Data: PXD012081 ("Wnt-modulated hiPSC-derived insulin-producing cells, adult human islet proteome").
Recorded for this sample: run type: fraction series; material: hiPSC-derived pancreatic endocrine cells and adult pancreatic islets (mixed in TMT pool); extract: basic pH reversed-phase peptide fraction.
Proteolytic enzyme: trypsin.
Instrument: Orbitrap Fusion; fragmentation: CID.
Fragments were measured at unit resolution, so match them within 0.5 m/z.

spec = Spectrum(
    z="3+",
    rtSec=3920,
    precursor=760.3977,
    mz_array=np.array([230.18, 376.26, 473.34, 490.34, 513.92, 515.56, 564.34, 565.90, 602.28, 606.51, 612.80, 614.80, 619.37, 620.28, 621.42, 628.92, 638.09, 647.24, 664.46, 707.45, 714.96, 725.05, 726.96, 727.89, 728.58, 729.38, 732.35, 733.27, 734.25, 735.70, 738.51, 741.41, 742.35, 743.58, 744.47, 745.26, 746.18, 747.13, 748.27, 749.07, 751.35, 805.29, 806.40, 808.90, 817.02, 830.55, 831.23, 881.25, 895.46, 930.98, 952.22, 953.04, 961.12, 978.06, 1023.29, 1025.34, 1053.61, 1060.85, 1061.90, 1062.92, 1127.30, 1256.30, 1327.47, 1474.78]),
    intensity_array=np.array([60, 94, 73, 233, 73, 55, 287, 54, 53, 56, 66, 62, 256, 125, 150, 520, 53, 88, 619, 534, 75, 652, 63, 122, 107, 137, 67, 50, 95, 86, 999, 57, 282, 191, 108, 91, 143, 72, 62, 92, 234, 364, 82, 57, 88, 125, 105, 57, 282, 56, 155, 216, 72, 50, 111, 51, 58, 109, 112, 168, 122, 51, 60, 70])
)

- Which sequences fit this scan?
  [TMT6plex]-ERPSQAQTEAFWENK[TMT6plex]
Chance of being right: 99%

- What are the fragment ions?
  m/z 376.26: y1
m/z 490.34: y2
m/z 513.92: b7++
m/z 564.34: b8++
m/z 602.28: y3-NH3
m/z 619.37: y3
m/z 620.28: y3 isotope
m/z 628.92: b9++
m/z 664.46: b10++
m/z 726.96: y10++
m/z 805.29: y4
m/z 806.40: y4 isotope
m/z 830.55: b12++
m/z 881.25: b6-NH3
m/z 895.46: b13++
m/z 952.22: y5 or b14++
m/z 961.12: y14++
m/z 1023.29: y6
m/z 1127.30: b8
m/z 1256.30: b9
m/z 1327.47: b10
m/z 1474.78: b11

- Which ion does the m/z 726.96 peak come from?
  The peak at m/z 726.96 comes from y10++, that is, the last 10 residues (AQTEAFWENK), charge 2+.

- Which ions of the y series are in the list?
  y1, y2, y3, y4, y6, y10 and y14.

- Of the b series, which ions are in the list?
  b7, b8, b9, b10, b11, b12 and b13.